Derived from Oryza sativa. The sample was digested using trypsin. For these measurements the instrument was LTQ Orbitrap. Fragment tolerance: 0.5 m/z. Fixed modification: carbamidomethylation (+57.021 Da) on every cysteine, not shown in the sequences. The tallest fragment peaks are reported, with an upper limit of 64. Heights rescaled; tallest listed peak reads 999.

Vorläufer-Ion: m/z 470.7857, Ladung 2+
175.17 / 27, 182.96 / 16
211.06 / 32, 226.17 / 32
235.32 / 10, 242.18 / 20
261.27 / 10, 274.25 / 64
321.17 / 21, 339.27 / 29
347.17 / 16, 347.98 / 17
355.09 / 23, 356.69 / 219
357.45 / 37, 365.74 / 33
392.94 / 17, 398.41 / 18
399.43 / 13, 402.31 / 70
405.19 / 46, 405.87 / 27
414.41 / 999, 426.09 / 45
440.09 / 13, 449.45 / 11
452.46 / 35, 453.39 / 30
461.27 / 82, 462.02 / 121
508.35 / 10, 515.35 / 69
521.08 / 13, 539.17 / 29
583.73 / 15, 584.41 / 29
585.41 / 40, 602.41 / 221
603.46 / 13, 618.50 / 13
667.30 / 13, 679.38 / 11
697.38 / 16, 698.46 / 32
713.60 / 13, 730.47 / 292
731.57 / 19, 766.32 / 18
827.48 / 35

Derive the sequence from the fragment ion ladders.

Precursor: m/z 470.7857; charge: 2+; neutral mass: 939.557 Da.

Starting from water plus a proton (19.018), the y series reads from the C-terminus:
y1 175.17: +156.15 = R
y2 274.25: +99.08 = V
y3 402.31: +128.06 = K/Q
y4 515.35: +113.04 = L/I
y5 602.41: +87.06 = S
y6 730.47: +128.06 = K/Q
y7 827.48: +97.01 = P
Gap from the last y ion to MH+: 113.08 = L/I

The b series is read from the N-terminus and starts from a proton (1.007):
b2 211.06: +210.05 = a gap that could be L/I + P
b3 339.27: +128.21 = K/Q

The matching sequence is LPQSLQVR, which has a calculated mass of 939.550 Da. The steps do not tell L from I or K from Q, so the letters chosen there are not shown by the ladders.

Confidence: 0.99
Peak labels:
y7++ 414.41
y6 730.47
y5 602.41
y6-H2O++ 356.69
precursor-H2O++ 462.02
y3 402.31
y4 515.35
y2 274.25
y5-NH3 585.41
y7 827.48
y6++ 365.74
b2 211.06
y5-H2O 584.41
b3 339.27
y1 175.17
b3-H2O 321.17
y6 M+1 731.57
y5 M+1 603.46